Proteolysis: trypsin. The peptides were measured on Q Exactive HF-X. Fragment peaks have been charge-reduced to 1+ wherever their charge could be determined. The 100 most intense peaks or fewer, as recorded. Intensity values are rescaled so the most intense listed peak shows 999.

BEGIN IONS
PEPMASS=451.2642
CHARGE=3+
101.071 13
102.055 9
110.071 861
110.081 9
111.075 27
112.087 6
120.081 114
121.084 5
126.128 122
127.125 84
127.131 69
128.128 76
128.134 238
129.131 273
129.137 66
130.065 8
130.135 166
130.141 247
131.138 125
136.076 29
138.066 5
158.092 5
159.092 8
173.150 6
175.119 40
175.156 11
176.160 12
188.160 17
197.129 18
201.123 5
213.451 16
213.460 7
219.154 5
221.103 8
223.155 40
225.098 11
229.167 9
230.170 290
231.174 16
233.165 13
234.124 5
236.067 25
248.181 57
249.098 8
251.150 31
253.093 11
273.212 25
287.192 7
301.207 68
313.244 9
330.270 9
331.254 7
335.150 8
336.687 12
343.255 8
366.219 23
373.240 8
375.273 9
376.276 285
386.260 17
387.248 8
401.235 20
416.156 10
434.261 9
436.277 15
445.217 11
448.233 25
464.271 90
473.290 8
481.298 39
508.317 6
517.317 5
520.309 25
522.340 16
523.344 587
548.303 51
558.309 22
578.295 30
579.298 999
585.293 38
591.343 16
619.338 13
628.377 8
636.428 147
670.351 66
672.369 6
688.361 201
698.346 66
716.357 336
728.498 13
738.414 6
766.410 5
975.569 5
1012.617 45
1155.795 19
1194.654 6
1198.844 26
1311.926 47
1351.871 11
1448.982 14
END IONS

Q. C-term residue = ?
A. Lysine (K)

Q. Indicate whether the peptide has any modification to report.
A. Yes, the peptide has a TMT 6/10/11-plex tag on the N-terminus and a TMT 6/10/11-plex tag on K7.

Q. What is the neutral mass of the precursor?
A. (m/z − 1.00728) × 3 = 1350.771 Da.

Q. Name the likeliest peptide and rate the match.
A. [+229.1629]-AYDHLFK[+229.1629] (prob. 0.99)

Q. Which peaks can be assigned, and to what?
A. [(376.276, "y1"), (523.344, "y2"), (636.428, "y3"), (387.248, "y4++"), (301.207, "b1"), (464.271, "b2"), (579.298, "b3"), (716.357, "b4"), (698.346, "b4-H2O"), (273.212, "a1"), (436.277, "a2"), (688.361, "a4"), (223.155, "HL-CO internal"), (225.098, "DH-CO internal"), (251.150, "HL internal"), (253.093, "DH internal"), (416.156, "YDH internal"), (110.071, "H immonium"), (120.081, "F immonium"), (136.076, "Y immonium"), (230.170, "tag ion"), (126.128, "reporter"), (127.125, "reporter"), (127.131, "reporter"), (128.128, "reporter"), (128.134, "reporter"), (129.131, "reporter"), (129.137, "reporter"), (130.135, "reporter"), (130.141, "reporter"), (131.138, "reporter"), (111.075, "H immonium isotope"), (121.084, "F immonium isotope"), (231.174, "tag ion isotope")]

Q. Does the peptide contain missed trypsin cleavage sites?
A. None were missed.

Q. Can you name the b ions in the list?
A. b1, b2, b3 and b4.